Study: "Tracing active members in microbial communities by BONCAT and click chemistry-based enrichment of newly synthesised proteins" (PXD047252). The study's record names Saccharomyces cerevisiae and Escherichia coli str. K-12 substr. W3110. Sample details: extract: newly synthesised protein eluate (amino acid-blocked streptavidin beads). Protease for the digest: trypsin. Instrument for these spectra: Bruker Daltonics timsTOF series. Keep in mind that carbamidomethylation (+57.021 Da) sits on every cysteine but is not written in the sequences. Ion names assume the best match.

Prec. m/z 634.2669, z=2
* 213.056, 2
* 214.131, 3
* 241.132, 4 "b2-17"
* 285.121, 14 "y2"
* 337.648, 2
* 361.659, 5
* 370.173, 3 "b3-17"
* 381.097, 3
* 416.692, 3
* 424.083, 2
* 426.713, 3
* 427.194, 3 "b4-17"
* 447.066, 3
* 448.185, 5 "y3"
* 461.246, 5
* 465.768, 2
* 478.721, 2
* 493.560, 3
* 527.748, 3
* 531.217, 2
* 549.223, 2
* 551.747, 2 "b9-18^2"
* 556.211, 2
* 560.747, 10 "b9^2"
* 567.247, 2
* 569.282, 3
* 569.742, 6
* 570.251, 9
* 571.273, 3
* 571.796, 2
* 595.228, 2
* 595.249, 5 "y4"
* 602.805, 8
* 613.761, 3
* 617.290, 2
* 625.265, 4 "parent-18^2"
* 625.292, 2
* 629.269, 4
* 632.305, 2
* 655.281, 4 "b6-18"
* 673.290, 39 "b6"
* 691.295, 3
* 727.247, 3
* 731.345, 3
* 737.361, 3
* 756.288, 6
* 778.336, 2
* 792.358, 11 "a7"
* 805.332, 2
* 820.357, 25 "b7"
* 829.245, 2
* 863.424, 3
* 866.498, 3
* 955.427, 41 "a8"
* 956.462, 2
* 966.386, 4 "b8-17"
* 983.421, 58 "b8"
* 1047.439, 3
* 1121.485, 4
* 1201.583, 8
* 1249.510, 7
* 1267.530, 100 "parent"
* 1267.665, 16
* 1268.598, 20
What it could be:
- TREGNDFYHE (70%)